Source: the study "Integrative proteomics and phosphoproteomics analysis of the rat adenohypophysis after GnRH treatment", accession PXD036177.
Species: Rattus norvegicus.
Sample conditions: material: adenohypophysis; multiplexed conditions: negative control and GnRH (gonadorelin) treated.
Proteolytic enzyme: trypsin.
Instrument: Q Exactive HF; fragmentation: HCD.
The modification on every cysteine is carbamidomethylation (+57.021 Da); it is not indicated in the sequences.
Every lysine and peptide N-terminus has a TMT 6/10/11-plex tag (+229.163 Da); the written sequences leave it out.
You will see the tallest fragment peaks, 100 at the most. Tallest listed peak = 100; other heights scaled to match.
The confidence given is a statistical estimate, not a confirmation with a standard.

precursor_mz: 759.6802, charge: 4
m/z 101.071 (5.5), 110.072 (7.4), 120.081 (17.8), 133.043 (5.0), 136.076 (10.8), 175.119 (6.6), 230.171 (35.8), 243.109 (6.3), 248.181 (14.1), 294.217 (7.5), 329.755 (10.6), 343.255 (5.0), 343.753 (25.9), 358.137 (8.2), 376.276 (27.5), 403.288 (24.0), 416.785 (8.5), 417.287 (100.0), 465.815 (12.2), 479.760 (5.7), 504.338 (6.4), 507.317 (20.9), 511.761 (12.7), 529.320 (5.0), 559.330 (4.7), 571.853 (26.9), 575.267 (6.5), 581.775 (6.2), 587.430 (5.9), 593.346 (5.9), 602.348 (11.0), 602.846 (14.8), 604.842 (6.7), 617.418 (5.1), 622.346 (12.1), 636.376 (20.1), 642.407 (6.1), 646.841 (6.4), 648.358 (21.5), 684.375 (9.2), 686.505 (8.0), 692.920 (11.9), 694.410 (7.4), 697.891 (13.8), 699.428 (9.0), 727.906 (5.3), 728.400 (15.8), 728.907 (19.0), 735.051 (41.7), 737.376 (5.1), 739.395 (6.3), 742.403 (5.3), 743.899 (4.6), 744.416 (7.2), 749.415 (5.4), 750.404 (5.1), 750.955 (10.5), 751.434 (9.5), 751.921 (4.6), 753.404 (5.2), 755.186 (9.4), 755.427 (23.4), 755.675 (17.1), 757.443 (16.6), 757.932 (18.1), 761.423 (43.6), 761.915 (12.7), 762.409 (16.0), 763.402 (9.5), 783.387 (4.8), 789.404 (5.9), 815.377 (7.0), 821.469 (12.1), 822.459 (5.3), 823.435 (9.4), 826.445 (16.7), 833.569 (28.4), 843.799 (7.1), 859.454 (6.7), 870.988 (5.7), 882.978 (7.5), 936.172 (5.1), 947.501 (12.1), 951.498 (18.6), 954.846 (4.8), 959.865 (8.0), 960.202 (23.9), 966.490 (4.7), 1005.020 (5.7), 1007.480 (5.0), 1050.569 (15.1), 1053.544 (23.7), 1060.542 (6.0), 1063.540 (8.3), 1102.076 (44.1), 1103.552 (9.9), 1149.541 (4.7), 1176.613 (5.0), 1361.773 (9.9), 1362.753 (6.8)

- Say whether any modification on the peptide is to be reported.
  No, none.

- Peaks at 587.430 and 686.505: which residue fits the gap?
  The residue matching the gap of 99.075 is valine (V), residue mass 99.068.

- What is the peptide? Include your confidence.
  KVFPPDEIEQVSNKDDMK
Estimated confidence: 99%
Other contenders: none close

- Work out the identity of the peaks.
  101.071,imm. Q
120.081,imm. F
230.171,tag ion
294.217,b1^2
343.753,b2^2
376.276,y1
417.287,b3^2
465.815,b4^2
507.317,y2
571.853,b6^2
587.430,b1
604.842,y6^2
622.346,y3
636.376,b7^2
648.358,y7^2
686.505,b2
692.920,b8^2
697.891,y8^2
735.051,y15^3
737.376,y4
753.404,y9-17^2
755.186,p-18^4
755.427,p-17^4
755.675,p-17^4 M+1
757.443,b9^2
761.915,y9^2
821.469,b10^2
826.445,y10^2
833.569,b3
843.799,b16^3
882.978,y11^2
947.501,y12^2
1005.020,y13^2
1053.544,y14^2
1102.076,y15^2

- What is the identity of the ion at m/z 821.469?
  The peak at m/z 821.469 is assigned to b10^2, which represents the first 10 residues (KVFPPDEIEQ), charge 2+.

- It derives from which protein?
  Mitochondrial carrier homolog 1 (Mtch1, B0BN30), residues 171 to 188.

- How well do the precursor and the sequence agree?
  The theoretical value, m/z 759.6778, yields a relative error of +3.2 ppm.